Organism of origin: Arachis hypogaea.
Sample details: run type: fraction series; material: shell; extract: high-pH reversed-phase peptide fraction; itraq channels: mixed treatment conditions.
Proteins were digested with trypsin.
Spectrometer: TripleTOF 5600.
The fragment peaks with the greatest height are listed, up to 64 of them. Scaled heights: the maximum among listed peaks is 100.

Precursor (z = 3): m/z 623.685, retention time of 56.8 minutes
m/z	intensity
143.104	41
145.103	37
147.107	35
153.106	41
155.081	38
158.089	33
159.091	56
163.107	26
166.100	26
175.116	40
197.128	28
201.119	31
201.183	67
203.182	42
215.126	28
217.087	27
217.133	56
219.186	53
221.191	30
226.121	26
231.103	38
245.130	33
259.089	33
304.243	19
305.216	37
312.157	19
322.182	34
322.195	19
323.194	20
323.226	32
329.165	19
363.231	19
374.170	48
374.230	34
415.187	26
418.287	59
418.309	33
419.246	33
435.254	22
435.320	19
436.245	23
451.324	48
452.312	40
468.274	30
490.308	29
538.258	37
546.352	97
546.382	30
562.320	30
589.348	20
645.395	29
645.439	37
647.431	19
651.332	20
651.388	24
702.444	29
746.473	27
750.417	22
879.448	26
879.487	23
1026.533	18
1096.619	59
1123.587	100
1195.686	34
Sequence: (itraq8)-IQVTPFEVLSEFR - secure, 99%
Modified residues: an iTRAQ 8-plex tag on the N-terminus
Share of listed intensity explained: 19%
Cleavages seen: 9 of 12
Observed mass: 1868.033 Da
Fragment assignments: y1 at 175.116; y2 at 322.182; y3++ at 226.121; y4 at 538.258; y6 at 750.417; y7 at 879.448; y8 at 1026.533; y9 at 1123.587; b2 at 546.352; b4 at 746.473